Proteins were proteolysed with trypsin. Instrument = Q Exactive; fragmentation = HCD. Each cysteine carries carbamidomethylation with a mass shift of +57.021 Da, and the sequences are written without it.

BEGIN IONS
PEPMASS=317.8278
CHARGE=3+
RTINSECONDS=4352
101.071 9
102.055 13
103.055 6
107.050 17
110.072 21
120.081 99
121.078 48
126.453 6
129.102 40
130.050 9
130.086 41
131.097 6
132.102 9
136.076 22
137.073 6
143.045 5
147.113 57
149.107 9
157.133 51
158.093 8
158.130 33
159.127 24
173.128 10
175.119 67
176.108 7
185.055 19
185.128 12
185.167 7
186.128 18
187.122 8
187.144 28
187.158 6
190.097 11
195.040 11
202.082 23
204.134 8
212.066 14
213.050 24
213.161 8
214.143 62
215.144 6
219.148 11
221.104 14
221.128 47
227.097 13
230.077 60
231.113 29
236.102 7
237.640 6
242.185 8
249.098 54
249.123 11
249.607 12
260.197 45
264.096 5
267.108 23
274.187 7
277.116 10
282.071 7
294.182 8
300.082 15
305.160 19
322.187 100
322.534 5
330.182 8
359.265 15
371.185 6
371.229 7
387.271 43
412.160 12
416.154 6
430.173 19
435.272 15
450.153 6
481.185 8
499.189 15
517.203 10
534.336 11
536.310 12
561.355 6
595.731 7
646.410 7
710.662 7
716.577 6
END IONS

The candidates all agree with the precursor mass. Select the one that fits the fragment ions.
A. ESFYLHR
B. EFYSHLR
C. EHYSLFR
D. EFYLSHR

EHYSLFR (C).

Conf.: very high
Annotated peaks:
102.055  a(1)
110.072  imm(H)
120.081  imm(F)
136.076  imm(Y)
158.093  y(1)-NH3
175.119  y(1)
249.098  b(2)-H2O
267.108  b(2)
305.160  y(2)-NH3
322.187  y(2)
412.160  b(3)-H2O
430.173  b(3)
435.272  y(3)
499.189  b(4)-H2O
517.203  b(4)